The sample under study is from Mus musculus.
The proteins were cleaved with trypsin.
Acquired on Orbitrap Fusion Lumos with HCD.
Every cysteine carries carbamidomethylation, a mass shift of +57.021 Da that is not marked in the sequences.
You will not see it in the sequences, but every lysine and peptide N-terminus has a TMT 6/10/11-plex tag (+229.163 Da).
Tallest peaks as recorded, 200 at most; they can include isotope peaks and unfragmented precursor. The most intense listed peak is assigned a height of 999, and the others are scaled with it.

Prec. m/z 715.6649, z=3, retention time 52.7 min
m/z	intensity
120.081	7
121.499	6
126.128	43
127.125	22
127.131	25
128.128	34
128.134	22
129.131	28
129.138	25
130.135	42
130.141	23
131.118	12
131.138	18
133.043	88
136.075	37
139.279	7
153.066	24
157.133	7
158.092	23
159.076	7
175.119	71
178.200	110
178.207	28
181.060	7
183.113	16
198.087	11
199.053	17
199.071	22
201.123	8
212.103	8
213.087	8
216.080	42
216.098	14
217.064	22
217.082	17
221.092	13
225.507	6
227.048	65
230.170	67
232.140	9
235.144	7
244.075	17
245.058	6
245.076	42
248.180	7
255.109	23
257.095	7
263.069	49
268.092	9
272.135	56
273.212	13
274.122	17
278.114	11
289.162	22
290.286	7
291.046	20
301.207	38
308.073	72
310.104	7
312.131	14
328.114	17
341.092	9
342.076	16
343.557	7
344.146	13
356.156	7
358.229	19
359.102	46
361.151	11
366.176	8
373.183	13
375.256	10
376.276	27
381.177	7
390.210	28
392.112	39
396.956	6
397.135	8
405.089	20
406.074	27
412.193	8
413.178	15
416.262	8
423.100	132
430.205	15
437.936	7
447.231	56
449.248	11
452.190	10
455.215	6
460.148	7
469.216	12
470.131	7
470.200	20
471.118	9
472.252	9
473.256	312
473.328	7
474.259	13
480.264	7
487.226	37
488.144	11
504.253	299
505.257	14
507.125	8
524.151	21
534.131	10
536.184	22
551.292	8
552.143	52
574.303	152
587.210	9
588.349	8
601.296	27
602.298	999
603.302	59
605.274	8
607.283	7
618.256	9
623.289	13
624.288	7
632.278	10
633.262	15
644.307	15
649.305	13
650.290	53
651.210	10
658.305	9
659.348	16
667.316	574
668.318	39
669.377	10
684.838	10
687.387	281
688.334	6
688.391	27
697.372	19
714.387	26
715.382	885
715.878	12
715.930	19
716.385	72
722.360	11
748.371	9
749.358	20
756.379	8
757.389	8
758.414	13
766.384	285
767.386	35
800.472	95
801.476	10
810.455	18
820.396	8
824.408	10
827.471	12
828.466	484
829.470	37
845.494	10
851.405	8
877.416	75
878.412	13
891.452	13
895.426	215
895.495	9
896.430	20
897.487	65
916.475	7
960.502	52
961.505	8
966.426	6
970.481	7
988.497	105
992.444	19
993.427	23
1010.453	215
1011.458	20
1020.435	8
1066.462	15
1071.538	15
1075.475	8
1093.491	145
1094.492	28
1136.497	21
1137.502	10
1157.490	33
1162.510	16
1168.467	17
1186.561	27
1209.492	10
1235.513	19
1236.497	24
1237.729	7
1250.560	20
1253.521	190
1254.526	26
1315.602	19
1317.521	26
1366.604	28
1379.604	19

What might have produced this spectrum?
{"AGDEIICM[Oxidation]DEVYGGTNR": "99%"}

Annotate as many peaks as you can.
reporter 126.13; reporter 127.13; reporter 127.13; reporter 128.13; reporter 128.13; reporter 129.13; reporter 129.14; reporter 130.14; reporter 130.14; reporter 131.14; immonium C(cam) 133.04; immonium Y 136.08; y1-NH3 158.09; GT internal 159.08; y1 175.12; TN-H2O internal 198.09; TN internal 216.10; DE-CO internal 217.08; YG internal 221.09; cleaved tag 230.17; DE internal 245.08; M[Oxidation]D internal 263.07; y2-NH3 272.14; a1 273.21; IC internal 274.12; YGG internal 278.11; y2 289.16; b1 301.21; CM[Oxidation] internal 308.07; DEV internal 344.15; b2 358.23; y3-NH3 373.18; y3 390.21; M[Oxidation]DE internal 392.11; CM[Oxidation]D internal 423.10; y4-NH3 430.21; y4 447.23; b3 473.26; b3 M+1 474.26; y5-NH3 487.23; y5 504.25; y5 M+1 505.26; ICM[Oxidation]D internal 536.18; CM[Oxidation]DE internal 552.14; a4 574.30; b4 602.30; b4 M+1 603.30; y6-H2O 649.31; y6-NH3 650.29; y6 667.32; y6 M+1 668.32; b5-H2O 697.37; y7-H2O 748.37; y7-NH3 749.36; y7 766.38; y7 M+1 767.39; a6 800.47; a6 M+1 801.48; b6-H2O 810.46; b6 828.47; b6 M+1 829.47; y8-H2O 877.42; y8-H2O M+1 878.41; y8 895.43; y8 M+1 896.43; a7 960.50; a7 M+1 961.51; b7-H2O 970.48; b7 988.50; y9-H2O 992.44; y9-NH3 993.43; y9 1010.45; y9 M+1 1011.46; b8-CH4SO 1071.54; y10-CH4SO 1093.49; y10-CH4SO M+1 1094.49; y10 1157.49; b9-CH4SO 1186.56; b9 1250.56; y11-CH4SO 1253.52; y11-CH4SO M+1 1254.53; b10-CH4SO 1315.60; y11 1317.52; y12-CH4SO 1366.60; b10 1379.60